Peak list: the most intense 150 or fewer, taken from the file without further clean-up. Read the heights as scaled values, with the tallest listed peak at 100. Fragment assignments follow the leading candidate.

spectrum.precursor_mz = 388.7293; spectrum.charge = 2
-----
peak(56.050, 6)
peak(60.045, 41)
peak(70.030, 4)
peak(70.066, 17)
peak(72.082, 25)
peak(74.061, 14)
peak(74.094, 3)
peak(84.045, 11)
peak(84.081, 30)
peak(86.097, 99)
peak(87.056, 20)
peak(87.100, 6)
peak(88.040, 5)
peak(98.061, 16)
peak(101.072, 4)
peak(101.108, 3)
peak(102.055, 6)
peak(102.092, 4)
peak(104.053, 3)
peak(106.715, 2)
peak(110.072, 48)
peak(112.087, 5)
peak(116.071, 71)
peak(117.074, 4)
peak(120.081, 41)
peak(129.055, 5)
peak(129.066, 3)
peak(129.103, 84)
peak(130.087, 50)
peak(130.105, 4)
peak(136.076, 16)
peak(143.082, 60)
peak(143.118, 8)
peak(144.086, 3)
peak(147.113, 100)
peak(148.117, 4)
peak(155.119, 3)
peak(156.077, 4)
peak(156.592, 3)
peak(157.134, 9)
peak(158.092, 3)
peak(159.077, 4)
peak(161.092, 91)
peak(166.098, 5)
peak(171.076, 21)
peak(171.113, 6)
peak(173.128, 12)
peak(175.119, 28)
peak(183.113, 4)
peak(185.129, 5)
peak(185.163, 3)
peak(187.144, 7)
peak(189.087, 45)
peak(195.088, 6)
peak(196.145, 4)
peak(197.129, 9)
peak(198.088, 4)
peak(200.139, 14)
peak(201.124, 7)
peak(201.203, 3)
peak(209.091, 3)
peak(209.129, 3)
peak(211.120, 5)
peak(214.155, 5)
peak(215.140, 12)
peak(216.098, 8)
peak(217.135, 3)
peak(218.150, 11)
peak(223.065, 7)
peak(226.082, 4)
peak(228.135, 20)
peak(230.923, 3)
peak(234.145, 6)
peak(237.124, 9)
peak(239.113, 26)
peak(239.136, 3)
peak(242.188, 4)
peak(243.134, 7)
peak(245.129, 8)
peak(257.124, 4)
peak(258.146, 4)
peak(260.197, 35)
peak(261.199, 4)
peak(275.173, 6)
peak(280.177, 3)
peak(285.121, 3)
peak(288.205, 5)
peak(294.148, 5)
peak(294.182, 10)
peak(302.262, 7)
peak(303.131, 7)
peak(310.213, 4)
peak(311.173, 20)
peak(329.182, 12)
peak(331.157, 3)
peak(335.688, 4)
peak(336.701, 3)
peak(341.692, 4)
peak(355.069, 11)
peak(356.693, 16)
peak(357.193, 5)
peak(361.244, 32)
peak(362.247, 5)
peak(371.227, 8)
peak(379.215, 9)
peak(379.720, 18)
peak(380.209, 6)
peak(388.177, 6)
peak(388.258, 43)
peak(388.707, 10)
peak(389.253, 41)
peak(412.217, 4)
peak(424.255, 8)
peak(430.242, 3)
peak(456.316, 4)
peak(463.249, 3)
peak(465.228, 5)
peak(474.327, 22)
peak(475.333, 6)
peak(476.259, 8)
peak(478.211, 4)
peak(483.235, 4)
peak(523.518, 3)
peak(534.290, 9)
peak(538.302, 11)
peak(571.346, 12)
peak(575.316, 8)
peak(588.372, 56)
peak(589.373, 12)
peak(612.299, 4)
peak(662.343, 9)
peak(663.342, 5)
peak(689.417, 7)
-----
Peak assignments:
y1: 147.11
y2: 260.20
y3: 361.24
y4: 474.33
y5: 588.37
y6: 689.42
b2: 189.09
b3: 303.13
y1-H2O: 129.10
y1-NH3: 130.09
y2-H2O: 242.19
y4-H2O: 456.32
y5-NH3: 571.35
y6-NH3^2: 336.70
b2-H2O: 171.08
b3-H2O: 285.12
a1: 60.05
a2: 161.09
parent-H2O^2: 379.72
internal TNL-H2O: 311.17
internal TNL: 329.18
immonium T: 74.06
immonium K-NH3: 84.08
immonium L/I: 86.10
immonium N: 87.06
immonium K: 101.11
immonium L/I+i: 87.10
y1-H2O+i: 130.11
y1+i: 148.12
y2+i: 261.20
y3+i: 362.25
y4+i: 475.33
y5+i: 589.37
Match: STNLTLK, probability 99%
Modifications: none
Calculated monoisotopic mass: 775.4440 Da
Cleavages seen: 6 of 6
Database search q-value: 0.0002
Measured neutral mass: 775.444 Da
Residues the ladder does not order: none

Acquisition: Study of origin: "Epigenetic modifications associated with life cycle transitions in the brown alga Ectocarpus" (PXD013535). The sample was obtained from Ectocarpus siliculosus. The sample: strain: Ec32; material: histones from isolated nuclei; extract: acid-extracted histones, SDS-PAGE gel band, protease digest. Protein cleavage by trypsin. Instrument: Q Exactive HF-X, HCD.